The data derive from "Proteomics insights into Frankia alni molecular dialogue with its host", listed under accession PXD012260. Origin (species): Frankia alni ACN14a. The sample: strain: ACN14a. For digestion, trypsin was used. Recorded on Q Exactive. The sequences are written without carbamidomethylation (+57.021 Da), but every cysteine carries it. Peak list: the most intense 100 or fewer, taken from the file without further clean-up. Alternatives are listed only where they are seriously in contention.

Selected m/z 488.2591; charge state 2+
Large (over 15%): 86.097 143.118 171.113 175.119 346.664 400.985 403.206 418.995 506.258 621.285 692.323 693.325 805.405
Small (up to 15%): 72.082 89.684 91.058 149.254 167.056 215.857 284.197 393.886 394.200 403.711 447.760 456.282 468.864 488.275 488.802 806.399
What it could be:
* AVIADGHHR (99%)
Modified residues: none; Calculated mass: 974.5046 Da; Precursor error: -1.0 ppm; Intensity explained: 75%; Protein match: DUF1015 domain-containing protein (FRAAL5189, Q0RFB7); Taxon: Frankia alni; Observed mass: 974.504 Da; Order not shown by the fragments: A1-V2, G6-H8
Matched peaks:
72.082	V immonium
86.097	L/I immonium
143.118	a(2)
171.113	b(2)
175.119	y(1)
284.197	b(3)
346.664	y(6)++
394.200	y(7)-H2O++
403.206	y(7)++
403.711	y(7)++ iso1
506.258	y(4)
621.285	y(5)
692.323	y(6)
693.325	y(6) iso1
805.405	y(7)